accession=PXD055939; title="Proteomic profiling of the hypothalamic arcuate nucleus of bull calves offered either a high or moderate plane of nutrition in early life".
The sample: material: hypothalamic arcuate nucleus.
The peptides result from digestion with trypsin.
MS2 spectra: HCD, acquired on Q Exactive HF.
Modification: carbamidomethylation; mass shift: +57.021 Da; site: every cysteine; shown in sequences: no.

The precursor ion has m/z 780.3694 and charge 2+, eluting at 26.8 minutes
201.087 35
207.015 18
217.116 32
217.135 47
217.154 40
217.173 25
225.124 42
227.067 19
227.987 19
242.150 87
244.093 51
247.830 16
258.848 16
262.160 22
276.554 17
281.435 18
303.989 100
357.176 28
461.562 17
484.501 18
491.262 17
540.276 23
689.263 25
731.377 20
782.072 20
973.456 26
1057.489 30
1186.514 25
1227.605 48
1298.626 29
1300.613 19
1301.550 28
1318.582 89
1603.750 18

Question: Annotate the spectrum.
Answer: y11 at 1318.582 | b2 at 242.150 | y2-H2O at 244.093 | b10 at 1227.605 | b2-NH3 at 225.124 | internal-EA at 201.087 | y9-NH3 at 1057.489 | b11 at 1298.626 | b3 at 357.176 | y11-NH3 at 1301.550 | y8 at 973.456 | y10-NH3 at 1186.514 | y6 at 731.377

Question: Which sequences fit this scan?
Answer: LQDETNQRLEAEN
Assignment confidence: 99%

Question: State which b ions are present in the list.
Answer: b2, b3, b10 and b11.